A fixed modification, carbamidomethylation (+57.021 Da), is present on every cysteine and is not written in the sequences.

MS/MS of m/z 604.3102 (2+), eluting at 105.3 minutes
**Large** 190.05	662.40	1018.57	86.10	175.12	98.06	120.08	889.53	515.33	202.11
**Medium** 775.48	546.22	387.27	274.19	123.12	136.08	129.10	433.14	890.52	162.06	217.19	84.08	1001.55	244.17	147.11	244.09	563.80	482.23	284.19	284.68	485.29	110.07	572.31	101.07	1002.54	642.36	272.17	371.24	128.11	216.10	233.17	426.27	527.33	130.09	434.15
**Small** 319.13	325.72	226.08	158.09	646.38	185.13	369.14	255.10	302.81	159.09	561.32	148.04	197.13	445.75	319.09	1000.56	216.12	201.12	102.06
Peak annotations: 190.05 [b(1)], 662.40 [y(5)], 1018.57 [y(8)], 86.10 [Imm-L/I], 175.12 [y(1)], 120.08 [Imm-F], 889.53 [y(7)], 515.33 [y(4)], 775.48 [y(6)], 546.22 [b(4)], 387.27 [y(3)], 274.19 [y(2)], 433.14 [b(3)], 162.06 [a(1)], 1001.55 [y(8)-NH3], 244.09 [int EN], 482.23 [b(4)-CH4SO], 572.31 [precursor-CH4SO 2+], 101.07 [Imm-Q], 216.10 [int EN-CO], 226.08 [int EN-H2O], 158.09 [y(1)-NH3], 369.14 [b(3)-CH4SO], 255.10 [b(2)-CH4SO], 319.09 [b(2)], 1000.56 [y(8)-H2O], 102.06 [Imm-E]
Rank 1: (+42.01)-M(+15.99)ENLFQLVR, 99%
PTMs: acetylation on the N-terminus and oxidation on M1
Calculated mass: 1206.6067 Da
Explained intensity: 64%
Bonds covered: 8 of 8
Source protein: ATP-dependent (S)-NAD(P)H-hydrate dehydratase (Naxd, Q9CZ42)
Protein positions: 46-54
Organism: Mus musculus
Measured neutral mass: 1206.606 Da

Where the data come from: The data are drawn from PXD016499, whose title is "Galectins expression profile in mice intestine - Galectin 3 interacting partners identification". The sample was taken from Mus musculus. Sample conditions: strain: C57BL/6; material: jejunum enterocytes. Enzyme: trypsin. These are HCD spectra.